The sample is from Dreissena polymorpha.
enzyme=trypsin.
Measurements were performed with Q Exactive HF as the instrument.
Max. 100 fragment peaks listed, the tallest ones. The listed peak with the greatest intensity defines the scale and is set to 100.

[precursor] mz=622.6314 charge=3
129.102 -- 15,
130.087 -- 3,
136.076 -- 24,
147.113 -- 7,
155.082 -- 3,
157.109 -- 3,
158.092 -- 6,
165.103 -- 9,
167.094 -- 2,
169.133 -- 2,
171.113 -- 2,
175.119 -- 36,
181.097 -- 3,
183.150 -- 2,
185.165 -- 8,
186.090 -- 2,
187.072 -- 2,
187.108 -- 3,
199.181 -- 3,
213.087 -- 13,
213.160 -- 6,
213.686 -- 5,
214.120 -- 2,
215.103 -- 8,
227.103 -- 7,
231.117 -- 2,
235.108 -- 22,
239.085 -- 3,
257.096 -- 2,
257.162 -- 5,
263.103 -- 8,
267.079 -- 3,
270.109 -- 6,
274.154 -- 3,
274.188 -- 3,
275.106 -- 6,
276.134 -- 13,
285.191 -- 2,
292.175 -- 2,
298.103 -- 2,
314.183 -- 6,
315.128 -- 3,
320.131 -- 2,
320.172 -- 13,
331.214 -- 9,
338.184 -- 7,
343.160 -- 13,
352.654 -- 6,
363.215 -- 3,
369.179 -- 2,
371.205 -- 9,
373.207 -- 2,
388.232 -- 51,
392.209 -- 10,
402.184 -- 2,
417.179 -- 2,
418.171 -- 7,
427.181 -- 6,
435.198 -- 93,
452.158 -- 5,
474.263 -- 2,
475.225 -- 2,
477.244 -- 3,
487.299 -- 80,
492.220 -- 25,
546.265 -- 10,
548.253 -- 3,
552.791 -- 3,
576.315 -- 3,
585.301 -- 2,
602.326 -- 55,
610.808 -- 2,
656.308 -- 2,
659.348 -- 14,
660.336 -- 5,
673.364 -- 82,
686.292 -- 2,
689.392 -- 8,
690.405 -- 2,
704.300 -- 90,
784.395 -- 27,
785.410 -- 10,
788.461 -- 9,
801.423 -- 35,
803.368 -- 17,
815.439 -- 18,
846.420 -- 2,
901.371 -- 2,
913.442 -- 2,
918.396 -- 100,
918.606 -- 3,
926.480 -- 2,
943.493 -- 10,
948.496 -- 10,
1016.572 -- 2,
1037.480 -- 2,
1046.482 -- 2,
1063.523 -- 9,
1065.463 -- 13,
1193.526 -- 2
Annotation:
Imm-Y	136.076
y1-H2O	157.109
y1-NH3	158.092
y1	175.119
internal-AD	187.072
internal-DV-CO	187.108
internal-PD	213.087
internal-VGG	214.120
internal-DV	215.103
y2-NH3	257.162
y2	274.188
internal-FQ	276.134
y3-NH3	314.183
internal-QAD	315.128
y3	331.214
internal-ADVG	343.160
y4-NH3	371.205
y4	388.232
y8-H2O 2+	392.209
y5	487.299
y6-NH3	585.301
y6	602.326
y7	673.364
y8-NH3	784.395
y8	801.423
b7-NH3	901.371
b7	918.396
y9	948.496
b8	1065.463
b9	1193.526
Suggested sequence: YNRPDVE(co2)FQADVGGVR (85%)
Calculated monoisotopic mass: 1864.8704 Da; Explained intensity: 53%; Backbone bonds with an ion: 9 of 15; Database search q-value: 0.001; Protein: Uncharacterized protein (DPMN_031324, A0A9D4RH80); Protein's organism: Dreissena polymorpha; Precursor neutral mass: 1864.872 Da